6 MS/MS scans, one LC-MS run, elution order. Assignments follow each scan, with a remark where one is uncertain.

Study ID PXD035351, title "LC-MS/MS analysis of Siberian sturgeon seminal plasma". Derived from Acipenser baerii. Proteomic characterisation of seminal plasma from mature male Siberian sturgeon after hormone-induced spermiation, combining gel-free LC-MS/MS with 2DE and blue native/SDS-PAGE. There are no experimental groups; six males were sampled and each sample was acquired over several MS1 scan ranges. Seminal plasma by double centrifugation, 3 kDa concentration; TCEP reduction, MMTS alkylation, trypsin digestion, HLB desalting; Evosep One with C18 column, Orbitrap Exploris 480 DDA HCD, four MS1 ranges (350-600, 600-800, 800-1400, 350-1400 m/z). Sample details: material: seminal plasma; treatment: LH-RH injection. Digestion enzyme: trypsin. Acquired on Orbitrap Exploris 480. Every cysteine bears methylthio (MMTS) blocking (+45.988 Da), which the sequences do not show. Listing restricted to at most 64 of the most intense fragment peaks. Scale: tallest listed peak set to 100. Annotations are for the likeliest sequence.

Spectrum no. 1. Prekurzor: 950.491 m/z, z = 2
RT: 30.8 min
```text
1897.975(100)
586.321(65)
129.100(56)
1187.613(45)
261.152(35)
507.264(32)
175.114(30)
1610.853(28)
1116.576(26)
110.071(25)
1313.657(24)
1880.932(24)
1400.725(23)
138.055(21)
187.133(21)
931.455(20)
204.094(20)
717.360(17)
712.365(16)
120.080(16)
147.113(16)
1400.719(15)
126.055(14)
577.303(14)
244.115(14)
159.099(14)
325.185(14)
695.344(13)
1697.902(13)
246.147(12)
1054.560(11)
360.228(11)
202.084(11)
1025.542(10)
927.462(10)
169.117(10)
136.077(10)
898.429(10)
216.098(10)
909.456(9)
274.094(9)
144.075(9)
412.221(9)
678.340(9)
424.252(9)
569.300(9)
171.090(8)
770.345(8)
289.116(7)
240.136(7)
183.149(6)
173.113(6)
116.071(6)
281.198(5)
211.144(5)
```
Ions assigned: y1 (147.113), y2 (261.152), y3 (360.228), y5 (586.321), y6 (717.360), y8 (931.455), y10 (1116.576), y11 (1187.613), y13 (1400.719), y15 (1610.853), y16 (1697.902), b2 (202.084), b3 (289.116), b7 (712.365), b13 (1313.657), y5-NH3 (569.300), b7-NH3 (695.344), int. PIN (325.185), int. NSPI (412.221)
Best candidate: SNSPINVAGKDVMPEVNK at M+1 (prob. 99%)

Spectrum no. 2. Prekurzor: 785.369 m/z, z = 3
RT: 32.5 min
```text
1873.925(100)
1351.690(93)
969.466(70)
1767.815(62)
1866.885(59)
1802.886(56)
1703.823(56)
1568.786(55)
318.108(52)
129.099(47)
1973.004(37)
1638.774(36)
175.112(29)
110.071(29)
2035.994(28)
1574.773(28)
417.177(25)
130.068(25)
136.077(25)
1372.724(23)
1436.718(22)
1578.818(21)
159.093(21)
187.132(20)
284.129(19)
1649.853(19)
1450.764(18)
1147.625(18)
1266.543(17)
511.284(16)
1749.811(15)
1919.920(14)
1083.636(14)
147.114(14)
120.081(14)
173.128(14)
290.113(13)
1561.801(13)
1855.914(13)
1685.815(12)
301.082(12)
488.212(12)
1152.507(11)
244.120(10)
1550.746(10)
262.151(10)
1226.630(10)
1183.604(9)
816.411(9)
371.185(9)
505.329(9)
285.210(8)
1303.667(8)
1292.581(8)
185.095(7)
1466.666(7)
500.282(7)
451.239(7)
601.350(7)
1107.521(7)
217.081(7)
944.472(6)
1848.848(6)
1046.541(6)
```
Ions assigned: y9 (1147.625), y12 (1436.718), y14 (1638.774), y15 (1767.815), y16 (1866.885), y17^2+ (969.466), b2 (318.108), b3 (417.177), b4 (488.212), y4-CH4SO (500.282), y12-CH4SO (1372.724), y14-CH4SO (1574.773), y15-CH4SO (1703.823), y15-H2O (1749.811), y16-CH4SO (1802.886), y17-CH4SO (1873.925), y17-H2O (1919.920), y18-CH4SO (1973.004), a2 (290.113), imm(W) (159.093)
Best candidate: DW(ox)VAVESDSSDALKRDELM(ox)R (prob. 40%) / other (prob. 60%)

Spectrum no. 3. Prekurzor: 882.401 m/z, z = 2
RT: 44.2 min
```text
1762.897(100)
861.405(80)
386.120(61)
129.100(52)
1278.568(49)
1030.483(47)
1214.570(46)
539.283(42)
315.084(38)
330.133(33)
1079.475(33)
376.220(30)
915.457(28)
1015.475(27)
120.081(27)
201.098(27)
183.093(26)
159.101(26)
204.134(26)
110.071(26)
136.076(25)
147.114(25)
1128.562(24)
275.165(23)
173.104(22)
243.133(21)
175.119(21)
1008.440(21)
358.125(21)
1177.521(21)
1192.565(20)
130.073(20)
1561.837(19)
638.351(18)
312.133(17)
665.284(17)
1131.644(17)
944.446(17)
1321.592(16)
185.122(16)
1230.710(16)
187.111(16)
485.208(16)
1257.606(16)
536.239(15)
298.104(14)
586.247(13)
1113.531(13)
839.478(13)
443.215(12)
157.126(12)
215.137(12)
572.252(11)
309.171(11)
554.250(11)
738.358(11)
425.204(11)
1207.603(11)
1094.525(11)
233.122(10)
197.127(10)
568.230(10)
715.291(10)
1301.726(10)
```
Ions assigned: y1 (147.114), y4 (536.239), y5 (665.284), y7 (861.405), y8 (1008.440), y9 (1079.475), y10 (1192.565), y11 (1321.592), b3 (330.133), b4 (443.215), b5 (572.252), y8-CH4SO (944.446), y9-CH4SO (1015.475), y10-CH4SO (1128.562), y11-CH4SO (1257.606), b4-H2O (425.204), b5-H2O (554.250), b7-H2O (738.358)
Best candidate: EAELELAM(ox)PVEMEEK (prob. 75%) / other (prob. 25%)

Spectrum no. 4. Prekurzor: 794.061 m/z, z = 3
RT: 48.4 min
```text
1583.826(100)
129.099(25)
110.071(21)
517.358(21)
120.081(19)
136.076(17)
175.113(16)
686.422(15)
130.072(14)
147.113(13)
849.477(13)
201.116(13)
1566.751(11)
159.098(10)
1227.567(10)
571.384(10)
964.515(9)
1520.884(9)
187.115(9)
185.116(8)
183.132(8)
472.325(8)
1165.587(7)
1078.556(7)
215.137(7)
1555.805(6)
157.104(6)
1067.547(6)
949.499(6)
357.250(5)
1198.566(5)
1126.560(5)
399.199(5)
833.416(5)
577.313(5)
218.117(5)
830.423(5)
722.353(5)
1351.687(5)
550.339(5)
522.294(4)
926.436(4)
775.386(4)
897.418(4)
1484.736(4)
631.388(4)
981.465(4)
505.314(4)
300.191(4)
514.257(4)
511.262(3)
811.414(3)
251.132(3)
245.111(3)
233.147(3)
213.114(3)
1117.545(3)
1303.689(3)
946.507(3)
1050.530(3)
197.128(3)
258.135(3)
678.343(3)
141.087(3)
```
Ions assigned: y4 (472.325), y5 (571.384), y6 (686.422), y7 (849.477), y8 (964.515), y9 (1078.556), y10 (1165.587), b3 (300.191), b5 (550.339), b10 (1126.560), y8-H2O (946.507), imm(H) (110.071), imm(Y) (136.076)
Best candidate: SIVLHPSYNDSSNDYDVALLR at M+2 (prob. 98%)

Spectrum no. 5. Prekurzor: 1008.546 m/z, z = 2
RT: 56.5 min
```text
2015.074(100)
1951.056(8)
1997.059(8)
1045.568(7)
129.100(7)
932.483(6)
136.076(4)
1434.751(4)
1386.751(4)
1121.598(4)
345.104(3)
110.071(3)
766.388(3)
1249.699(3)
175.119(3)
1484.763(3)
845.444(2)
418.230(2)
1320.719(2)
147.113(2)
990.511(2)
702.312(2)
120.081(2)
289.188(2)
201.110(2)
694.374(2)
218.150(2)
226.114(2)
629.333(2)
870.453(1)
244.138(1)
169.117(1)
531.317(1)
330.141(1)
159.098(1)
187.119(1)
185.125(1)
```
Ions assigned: y1 (147.113), y2 (218.150), y3 (289.188), y4 (418.230), y5 (531.317), y6 (694.374), y9 (1121.598), y10 (1249.699), y11 (1386.751), b6 (629.333), b7 (766.388), b12 (1484.763), y8-H2O (990.511), precursor (2015.074), imm(H) (110.071), imm(Y) (136.076)
Best candidate: SDKNLAHKIWQYLEAAK at M+1 (prob. 50%) / SDKNLAHKIWQYIEAAK at M+1 (prob. 50%)
I/L variants: identical fragment masses.

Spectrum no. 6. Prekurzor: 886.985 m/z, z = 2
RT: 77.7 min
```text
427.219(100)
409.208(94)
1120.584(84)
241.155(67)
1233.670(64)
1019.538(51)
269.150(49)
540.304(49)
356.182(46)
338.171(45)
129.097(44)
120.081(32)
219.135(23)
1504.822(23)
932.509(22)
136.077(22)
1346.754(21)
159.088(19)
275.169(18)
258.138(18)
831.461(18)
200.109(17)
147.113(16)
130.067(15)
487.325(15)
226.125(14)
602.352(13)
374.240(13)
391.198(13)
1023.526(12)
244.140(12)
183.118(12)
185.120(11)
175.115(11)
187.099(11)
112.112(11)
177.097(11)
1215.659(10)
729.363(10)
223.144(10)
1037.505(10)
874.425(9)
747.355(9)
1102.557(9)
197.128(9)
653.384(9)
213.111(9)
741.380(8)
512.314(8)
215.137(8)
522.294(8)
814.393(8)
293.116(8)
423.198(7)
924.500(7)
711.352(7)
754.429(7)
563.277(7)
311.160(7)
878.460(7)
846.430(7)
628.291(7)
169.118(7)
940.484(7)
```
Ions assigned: y1 (147.113), y2 (275.169), y3 (374.240), y4 (487.325), y5 (602.352), y7 (831.461), y8 (932.509), y9 (1019.538), y10 (1120.584), y11 (1233.670), y12 (1346.754), y14 (1504.822), b2 (269.150), b3 (356.182), b4 (427.219), b5 (540.304), b6 (653.384), b7 (754.429), y11-H2O (1215.659), b3-H2O (338.171), b4-H2O (409.208), b5-H2O (522.294), b9-H2O (924.500), a2 (241.155)
Best candidate: (+26)-ELSALLTSTTQDLVQK (prob. 90%)